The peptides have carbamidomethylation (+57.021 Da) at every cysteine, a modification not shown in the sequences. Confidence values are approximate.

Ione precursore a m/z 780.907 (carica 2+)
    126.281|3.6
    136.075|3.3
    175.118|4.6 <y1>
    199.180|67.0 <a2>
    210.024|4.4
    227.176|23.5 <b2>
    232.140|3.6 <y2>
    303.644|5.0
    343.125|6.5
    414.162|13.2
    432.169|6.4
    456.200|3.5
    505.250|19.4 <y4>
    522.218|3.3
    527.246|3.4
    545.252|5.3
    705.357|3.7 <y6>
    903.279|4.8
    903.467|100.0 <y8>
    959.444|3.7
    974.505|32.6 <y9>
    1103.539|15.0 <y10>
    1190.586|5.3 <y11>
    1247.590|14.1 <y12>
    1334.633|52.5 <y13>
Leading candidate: LISGSEAPTTVSWGR [0.99]
PTMs: none
Calculated mass: 1559.7944 Da
Cleavages seen: 10 of 14
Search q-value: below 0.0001
Protein: Glutamine synthetase (RAM_06190, A0A9R0NSD4)
Location: 299-313
Species: Amycolatopsis mediterranei
Residues whose order the peaks leave open: P8-T9, T10-V11, S12-W13

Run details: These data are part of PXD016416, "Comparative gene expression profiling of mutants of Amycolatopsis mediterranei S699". Sample species: Amycolatopsis mediterranei S699. Sample details: material: cells. The proteins underwent trypsin digestion. Data were collected on Q Exactive.